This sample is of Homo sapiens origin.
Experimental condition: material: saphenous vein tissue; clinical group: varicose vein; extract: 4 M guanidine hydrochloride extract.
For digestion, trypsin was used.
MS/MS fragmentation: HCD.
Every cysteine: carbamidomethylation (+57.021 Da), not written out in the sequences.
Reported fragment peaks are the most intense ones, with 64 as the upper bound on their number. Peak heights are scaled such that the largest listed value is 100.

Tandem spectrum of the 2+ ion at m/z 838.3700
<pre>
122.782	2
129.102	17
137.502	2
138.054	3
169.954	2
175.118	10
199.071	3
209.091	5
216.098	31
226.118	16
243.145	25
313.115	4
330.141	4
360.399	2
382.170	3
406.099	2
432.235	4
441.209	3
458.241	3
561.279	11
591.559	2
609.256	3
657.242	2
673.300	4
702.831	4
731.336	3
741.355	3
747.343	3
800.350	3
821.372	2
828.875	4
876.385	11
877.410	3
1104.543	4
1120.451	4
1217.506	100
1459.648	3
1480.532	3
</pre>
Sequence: SQNKPEDEADEWAR via the M+1 peak, 90%
Modifications: none
Formula: C69H103N21O28
Theoretical neutral mass: 1673.7281 Da
Intensity explained: 74%
Species: Homo sapiens
Order not shown by the fragments: S1-Q2, E6-D7, A9-D10, W12-A13
Peak annotations: [(175.118, "y(1)"), (432.235, "y(3)"), (561.279, "y(4)"), (747.343, "y(6)"), (876.385, "y(7)"), (1120.451, "y(9)"), (1217.506, "y(10)"), (609.256, "y(10)(2+)"), (673.300, "y(11)(2+)"), (1459.648, "y(12)"), (216.098, "b(2)"), (330.141, "b(3)"), (458.241, "b(4)"), (199.071, "b(2)-NH3"), (313.115, "b(3)-NH3"), (441.209, "b(4)-NH3"), (828.875, "parent-H2O(2+)"), (243.145, "NK internal")]